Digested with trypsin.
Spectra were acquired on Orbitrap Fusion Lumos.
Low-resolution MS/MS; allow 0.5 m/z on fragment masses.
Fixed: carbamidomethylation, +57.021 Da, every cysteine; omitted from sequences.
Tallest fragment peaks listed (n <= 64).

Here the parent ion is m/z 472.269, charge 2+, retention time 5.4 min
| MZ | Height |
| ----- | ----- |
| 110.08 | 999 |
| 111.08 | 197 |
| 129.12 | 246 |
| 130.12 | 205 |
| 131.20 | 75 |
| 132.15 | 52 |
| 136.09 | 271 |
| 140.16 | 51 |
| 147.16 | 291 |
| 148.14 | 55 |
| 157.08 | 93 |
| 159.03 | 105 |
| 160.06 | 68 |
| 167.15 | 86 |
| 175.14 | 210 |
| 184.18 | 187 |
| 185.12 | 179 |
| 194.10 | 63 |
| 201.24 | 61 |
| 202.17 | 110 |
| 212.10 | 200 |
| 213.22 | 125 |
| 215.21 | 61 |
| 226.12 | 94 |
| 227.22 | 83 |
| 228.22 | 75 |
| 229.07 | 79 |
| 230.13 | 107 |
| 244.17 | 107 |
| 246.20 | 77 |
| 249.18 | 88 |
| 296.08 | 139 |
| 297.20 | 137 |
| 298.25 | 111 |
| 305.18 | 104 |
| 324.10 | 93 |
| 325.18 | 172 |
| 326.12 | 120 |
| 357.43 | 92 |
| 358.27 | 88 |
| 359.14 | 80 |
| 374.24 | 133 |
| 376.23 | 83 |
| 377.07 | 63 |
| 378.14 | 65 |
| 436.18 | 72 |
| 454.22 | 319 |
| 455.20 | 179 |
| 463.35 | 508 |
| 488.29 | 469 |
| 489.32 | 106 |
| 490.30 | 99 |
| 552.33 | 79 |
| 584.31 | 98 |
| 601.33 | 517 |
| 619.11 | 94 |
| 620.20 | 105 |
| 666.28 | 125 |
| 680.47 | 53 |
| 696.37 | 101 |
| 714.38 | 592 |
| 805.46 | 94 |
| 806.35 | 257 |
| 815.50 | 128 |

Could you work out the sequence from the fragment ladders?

Charge 2+ and m/z 472.269 put the neutral mass of the precursor at 942.523 Da.

y series, read from the C-terminus, beginning at water plus a proton (19.018):
y1 175.14: +156.12 = R
y2 246.20: +71.06 = A
y3 374.24: +128.04 = K/Q
y4 488.29: +114.05 = N
y5 601.33: +113.04 = L/I
y6 714.38: +113.05 = L/I
y7 815.50: +101.12 = T
From the end of the y ladder to the whole peptide (MH+): 128.03 = K/Q

With a calculated mass of 942.525 Da, QTLLNQAR is the matched peptide. The steps do not tell L from I or K from Q, so the letters chosen there are not shown by the ladders.

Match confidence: 99%
Fragment assignments:
- y1-H2O, 157.08
- y1, 175.14
- a2, 202.17
- b2-H2O, 212.10
- y2-NH3, 229.07
- b2, 230.13
- y2, 246.20
- b3-H2O, 325.18
- y3, 374.24
- p-H2O++, 463.35
- y4, 488.29
- y4 13C, 489.32
- b5-H2O, 552.33
- y5-NH3, 584.31
- y5, 601.33
- b6-H2O, 680.47
- y6, 714.38
- y7, 815.50